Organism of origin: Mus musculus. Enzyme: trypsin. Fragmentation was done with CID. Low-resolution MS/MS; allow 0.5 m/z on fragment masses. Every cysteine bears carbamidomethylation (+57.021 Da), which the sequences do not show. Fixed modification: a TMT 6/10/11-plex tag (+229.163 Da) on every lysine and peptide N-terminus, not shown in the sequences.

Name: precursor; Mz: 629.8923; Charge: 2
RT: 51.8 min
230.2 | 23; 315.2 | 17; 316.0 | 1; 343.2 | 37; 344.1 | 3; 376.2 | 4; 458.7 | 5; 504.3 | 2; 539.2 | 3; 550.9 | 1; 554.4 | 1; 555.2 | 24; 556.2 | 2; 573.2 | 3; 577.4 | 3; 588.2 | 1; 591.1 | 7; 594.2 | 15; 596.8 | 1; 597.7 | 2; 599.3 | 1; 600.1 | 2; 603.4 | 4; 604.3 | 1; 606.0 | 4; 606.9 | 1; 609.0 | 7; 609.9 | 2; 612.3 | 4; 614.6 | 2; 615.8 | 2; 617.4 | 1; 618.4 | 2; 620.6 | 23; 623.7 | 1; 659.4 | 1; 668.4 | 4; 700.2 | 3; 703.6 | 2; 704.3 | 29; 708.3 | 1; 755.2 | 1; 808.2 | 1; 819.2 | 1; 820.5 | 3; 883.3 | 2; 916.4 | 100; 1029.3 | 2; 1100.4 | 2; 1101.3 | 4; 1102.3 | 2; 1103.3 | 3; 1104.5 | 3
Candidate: IPDISQK (prob. 0.99)
Modified residues: only the fixed ones | Chemical formula: C51[13C]8H101N11[15N]2O16 | Calculated mass: 1257.7698 Da | Error: +0.2 ppm | Matched intensity: 68% | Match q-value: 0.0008 | Precursor neutral mass: 1257.770 Da
Peak assignments: a1 at 315.2, b1 at 343.2, y1 at 376.2, y6++ at 458.7, y2 at 504.3, b3 at 555.2, b3 iso1 at 556.2, y3-H2O at 573.2, y3 at 591.1, p-H2O++ at 620.6, b4 at 668.4, y4 at 704.3, y6 at 916.4